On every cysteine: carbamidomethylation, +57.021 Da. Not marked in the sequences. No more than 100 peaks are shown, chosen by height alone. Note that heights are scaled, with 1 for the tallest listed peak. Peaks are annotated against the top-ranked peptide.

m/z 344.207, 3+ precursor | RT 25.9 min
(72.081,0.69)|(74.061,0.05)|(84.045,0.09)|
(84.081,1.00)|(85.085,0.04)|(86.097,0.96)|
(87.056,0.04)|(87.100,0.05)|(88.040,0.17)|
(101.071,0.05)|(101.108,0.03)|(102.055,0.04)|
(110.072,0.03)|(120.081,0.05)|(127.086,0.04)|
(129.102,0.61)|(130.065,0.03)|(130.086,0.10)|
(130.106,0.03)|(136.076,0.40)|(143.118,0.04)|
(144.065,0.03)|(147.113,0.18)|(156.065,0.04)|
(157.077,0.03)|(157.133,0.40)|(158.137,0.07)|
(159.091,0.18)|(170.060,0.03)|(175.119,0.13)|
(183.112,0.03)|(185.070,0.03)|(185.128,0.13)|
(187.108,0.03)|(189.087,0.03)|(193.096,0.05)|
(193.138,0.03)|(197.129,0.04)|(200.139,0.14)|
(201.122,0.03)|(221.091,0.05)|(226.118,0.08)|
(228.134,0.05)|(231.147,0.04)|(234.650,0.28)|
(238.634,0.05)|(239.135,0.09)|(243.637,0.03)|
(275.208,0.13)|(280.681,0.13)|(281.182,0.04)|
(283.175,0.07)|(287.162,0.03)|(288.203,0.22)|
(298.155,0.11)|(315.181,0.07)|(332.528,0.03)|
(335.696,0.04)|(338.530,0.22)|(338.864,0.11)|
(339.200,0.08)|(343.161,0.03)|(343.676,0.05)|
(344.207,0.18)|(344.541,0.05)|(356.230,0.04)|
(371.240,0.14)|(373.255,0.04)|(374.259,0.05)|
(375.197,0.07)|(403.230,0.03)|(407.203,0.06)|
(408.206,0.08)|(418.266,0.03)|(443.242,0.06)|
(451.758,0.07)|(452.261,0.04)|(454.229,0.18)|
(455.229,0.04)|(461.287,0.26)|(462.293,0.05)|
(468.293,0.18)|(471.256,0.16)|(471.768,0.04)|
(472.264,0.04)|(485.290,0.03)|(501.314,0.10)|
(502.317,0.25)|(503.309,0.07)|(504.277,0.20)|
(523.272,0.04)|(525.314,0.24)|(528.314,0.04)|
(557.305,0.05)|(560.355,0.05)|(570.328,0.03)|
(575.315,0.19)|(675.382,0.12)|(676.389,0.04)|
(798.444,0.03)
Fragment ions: 147.11: y1, 74.06: y1(2+), 275.21: y2, 461.29: y3, 231.15: y3(2+), 560.36: y4, 280.68: y4(2+), 675.38: y5, 451.76: y7(2+), 356.23: b3, 471.26: b4, 570.33: b5, 129.10: y1-H2O, 130.09: y1-NH3, 443.24: y7-NH3(2+), 226.12: b2-NH3, 454.23: b4-NH3, 101.11: a1, 338.53: prec-NH3(3+), 344.21: prec(3+), 343.16: int NID, 72.08: imm. V, 84.08: imm. K-NH3, 86.10: imm. L/I, 87.06: imm. N, 88.04: imm. D, 159.09: imm. W, 85.09: imm. K-NH3+i, 87.10: imm. L/I+i, 130.11: y1-H2O+i, 281.18: y4(2+)+i, 338.86: prec-NH3(3+)+i, 339.20: prec-NH3(3+)+2i, 344.54: prec(3+)+i, 452.26: y7(2+)+i, 455.23: b4-NH3+i, 462.29: y3+i, 676.39: y5+i
Hits:
1. KNIDVWKK 0.99
Modified residues: none; Explained intensity: 55%; Bond coverage: 6 of 7; Protein's organism: Homo sapiens; Precursor neutral mass: 1029.599 Da; Residues whose order the peaks leave open: N2-I3

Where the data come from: Taxonomy: Homo sapiens. Digestion: trypsin. Instrument used: Q Exactive. Fragmentation used: HCD.